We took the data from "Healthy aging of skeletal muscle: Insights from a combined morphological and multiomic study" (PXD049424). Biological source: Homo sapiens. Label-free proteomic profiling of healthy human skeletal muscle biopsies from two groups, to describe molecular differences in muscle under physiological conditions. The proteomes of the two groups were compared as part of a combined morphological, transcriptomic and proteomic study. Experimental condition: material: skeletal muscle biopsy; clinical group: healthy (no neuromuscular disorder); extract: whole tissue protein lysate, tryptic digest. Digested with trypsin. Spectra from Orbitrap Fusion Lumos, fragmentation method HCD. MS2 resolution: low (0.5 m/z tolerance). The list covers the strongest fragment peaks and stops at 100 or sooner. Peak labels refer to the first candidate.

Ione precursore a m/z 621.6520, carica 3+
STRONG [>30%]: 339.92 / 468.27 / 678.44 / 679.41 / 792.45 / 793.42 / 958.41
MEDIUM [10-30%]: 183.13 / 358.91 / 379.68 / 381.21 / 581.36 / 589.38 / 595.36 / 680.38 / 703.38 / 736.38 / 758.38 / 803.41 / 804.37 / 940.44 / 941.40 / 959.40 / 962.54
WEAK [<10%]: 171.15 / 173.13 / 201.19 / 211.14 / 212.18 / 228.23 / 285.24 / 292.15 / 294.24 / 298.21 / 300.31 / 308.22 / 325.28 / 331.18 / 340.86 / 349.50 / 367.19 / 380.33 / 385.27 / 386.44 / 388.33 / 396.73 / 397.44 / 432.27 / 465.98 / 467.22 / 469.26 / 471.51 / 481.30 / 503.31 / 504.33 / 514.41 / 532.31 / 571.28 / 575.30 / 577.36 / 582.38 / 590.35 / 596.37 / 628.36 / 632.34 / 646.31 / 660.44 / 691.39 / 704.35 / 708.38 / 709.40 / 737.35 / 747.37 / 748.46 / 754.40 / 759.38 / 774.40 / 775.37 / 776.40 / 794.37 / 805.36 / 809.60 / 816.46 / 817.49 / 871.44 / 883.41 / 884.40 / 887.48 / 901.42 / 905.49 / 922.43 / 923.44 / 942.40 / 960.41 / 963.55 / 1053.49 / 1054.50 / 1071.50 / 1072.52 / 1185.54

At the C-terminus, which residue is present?
Lysine, symbol K.

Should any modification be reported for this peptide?
The answer is no.

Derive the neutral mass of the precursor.
(m/z − 1.00728) × 3 = 1861.934 Da.

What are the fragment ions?
- 173.13: a2
- 183.13: b2-H2O
- 201.19: b2
- 294.24: y2
- 339.92: y6++
- 381.21: y3
- 468.27: y4
- 469.26: y4 isotope
- 581.36: y5
- 582.38: y5 isotope
- 589.38: b5-H2O
- 660.44: y6-H2O
- 678.44: y6
- 679.41: y6 isotope
- 736.38: b6-H2O
- 754.40: b6
- 774.40: y7-H2O
- 775.37: y7-NH3
- 792.45: y7
- 883.41: b7-H2O
- 901.42: b7
- 905.49: y8
- 940.44: b8-H2O
- 941.40: b8-H2O isotope
- 958.41: b8
- 959.40: b8 isotope
- 962.54: y9
- 963.55: y9 isotope
- 1053.49: b9-H2O
- 1071.50: b9
- 1072.52: b9 isotope
- 1185.54: b10

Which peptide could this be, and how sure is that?
EAYKDFFGINPISSFK, very strong

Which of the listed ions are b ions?
b2, b6, b7, b8, b9 and b10.